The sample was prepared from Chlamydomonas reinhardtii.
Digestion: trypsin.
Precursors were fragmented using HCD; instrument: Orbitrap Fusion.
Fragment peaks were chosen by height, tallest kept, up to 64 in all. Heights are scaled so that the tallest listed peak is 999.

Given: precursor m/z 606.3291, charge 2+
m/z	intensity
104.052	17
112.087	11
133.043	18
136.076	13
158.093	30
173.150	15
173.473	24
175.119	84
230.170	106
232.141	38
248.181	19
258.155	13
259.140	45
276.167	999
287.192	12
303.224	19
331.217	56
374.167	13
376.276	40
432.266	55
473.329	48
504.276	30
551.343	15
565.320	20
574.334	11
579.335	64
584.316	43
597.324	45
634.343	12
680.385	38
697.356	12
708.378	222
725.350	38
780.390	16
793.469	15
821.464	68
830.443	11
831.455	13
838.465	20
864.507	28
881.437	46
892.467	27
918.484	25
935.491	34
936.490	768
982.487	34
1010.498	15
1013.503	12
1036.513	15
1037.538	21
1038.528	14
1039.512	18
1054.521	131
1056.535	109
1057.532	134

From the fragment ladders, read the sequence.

The neutral mass of the precursor (m/z 606.3291, 2+) is 1210.644 Da.

Reading the y ions from the C-terminus, with water plus a proton (19.018) as the start:
y1 175.119: +156.101 = R
y2 276.167: +101.048 = T
y4 504.276: +228.109 = a gap consistent with D + L/I, or E + V, or M + P
y6 780.390: +276.114 = a gap consistent with E + F
y7 881.437: +101.047 = T
Subtracting the last y ion from MH+: 330.21 = T with the terminal +229.16

b ladder (N-terminus first), start = proton (1.007):
b1 331.217: +330.210 = T with the terminal +229.16
b2 432.266: +101.049 = T
b3 579.335: +147.069 = F
b4 708.378: +129.043 = E
b5 821.464: +113.086 = L/I
b6 936.490: +115.026 = D
b7 1037.538: +101.048 = T
From the last b ion to the whole peptide (MH+ - H2O): 156.10 = R

The sequence assigned to this spectrum is (tmt)-TTFEIDTR, and its computed mass is 1210.640 Da. The masses do not tell L from I, so that choice is not read from the ladders.

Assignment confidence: 0.99
Matched peaks:
112.087: imm(R-NH3)
158.093: y1-NH3
175.119: y1
230.170: tag ion
258.155: y2-H2O
259.140: y2-NH3
276.167: y2
303.224: a1
331.217: b1
374.167: y3-NH3
432.266: b2
504.276: y4
551.343: a3
579.335: b3
597.324: prec-H2O^2
680.385: a4
708.378: b4
780.390: y6
793.469: a5
821.464: b5
881.437: y7
918.484: b6-H2O
936.490: b6
1037.538: b7